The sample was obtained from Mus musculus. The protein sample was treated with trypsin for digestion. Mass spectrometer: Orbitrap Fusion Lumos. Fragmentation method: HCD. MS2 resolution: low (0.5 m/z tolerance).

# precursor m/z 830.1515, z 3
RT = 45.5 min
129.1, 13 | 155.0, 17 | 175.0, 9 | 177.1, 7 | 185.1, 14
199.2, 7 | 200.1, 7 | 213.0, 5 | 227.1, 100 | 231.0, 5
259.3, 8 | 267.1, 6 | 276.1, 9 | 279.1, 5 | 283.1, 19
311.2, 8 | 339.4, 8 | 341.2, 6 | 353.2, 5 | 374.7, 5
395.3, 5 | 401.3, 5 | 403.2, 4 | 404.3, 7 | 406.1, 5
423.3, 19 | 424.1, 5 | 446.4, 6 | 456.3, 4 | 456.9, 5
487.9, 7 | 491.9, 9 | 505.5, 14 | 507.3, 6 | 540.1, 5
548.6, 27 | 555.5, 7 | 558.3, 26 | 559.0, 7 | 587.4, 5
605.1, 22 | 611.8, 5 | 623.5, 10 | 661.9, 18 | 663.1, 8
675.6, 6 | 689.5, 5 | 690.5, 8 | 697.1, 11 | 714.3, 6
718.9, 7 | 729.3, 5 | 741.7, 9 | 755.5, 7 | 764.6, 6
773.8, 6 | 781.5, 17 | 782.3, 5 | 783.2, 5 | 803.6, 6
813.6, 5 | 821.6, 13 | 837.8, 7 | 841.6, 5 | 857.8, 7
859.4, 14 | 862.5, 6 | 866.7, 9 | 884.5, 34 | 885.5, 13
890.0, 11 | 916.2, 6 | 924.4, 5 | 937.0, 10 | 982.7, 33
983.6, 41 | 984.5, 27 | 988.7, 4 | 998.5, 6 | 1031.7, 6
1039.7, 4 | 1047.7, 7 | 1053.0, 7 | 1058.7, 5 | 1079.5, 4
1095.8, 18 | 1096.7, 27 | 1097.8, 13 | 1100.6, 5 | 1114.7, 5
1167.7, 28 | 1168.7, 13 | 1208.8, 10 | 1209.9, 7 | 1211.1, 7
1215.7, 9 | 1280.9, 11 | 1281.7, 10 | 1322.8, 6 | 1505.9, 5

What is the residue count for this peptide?
Residue count: 24.

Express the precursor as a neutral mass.
The expression (m/z − 1.00728) × 3 evaluates to 2487.433 Da.

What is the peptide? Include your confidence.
{"IGPVGAVVAFAILIAIVCYITQTR": "99%"}

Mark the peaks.
276.1 y2 | 404.3 y3 | 505.5 y4 | 781.5 y6 | 884.5 y7 | 983.6 y8 | 1096.7 y9 | 1167.7 y10 | 1280.9 y11 | 764.6 b9 | 982.7 b11 | 1095.8 b12 | 548.6 b12 2+ | 1208.8 b13 | 605.1 b13 2+ | 661.9 b14 2+ | 697.1 b15 2+ | 259.3 y2-NH3 | 339.4 a4 | 782.3 y6 isotope | 885.5 y7 isotope | 984.5 y8 isotope | 1097.8 y9 isotope | 1168.7 y10 isotope | 1209.9 b13 isotope | 1281.7 y11 isotope